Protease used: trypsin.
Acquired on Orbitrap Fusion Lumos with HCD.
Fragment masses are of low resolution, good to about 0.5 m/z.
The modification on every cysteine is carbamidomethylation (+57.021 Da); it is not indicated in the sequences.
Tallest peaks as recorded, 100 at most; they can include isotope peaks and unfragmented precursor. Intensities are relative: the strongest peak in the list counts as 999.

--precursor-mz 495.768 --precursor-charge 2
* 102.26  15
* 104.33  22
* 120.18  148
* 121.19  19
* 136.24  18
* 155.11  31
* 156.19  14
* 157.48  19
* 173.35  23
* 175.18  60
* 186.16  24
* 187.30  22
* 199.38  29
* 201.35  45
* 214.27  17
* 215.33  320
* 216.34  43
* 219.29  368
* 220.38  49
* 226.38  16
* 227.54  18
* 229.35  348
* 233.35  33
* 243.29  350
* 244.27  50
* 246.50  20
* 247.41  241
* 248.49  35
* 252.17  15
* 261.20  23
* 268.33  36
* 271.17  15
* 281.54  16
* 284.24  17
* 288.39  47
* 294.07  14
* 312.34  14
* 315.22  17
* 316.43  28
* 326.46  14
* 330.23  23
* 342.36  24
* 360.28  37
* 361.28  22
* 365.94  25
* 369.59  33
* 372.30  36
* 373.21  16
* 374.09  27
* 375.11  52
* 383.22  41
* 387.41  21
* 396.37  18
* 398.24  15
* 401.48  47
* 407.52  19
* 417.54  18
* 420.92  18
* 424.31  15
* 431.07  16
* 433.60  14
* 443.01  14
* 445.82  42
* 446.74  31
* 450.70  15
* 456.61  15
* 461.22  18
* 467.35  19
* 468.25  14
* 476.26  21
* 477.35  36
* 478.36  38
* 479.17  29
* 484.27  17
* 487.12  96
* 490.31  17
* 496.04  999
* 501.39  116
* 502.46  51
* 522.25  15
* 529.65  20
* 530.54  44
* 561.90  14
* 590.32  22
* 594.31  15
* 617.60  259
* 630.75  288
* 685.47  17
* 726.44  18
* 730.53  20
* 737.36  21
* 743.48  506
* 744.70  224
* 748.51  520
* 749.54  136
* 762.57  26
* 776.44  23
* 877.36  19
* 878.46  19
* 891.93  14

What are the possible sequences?
#1 LEMSELLR [0.99]

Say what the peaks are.
104.33,imm. M
175.18,y1
215.33,a2
243.29,b2
288.39,y2
375.11,y6++
401.48,y3
487.12,precursor-H2O++
530.54,y4
590.32,b5
617.60,y5
685.47,b6-H2O
730.53,y6-H2O
748.51,y6
749.54,y6 iso1

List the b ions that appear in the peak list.
b2 and b5.

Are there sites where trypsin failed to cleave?
None.

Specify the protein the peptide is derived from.
Sterile alpha motif domain-containing protein 11 (Samd11, Q1RNF8, Mus musculus), residues 217 to 224.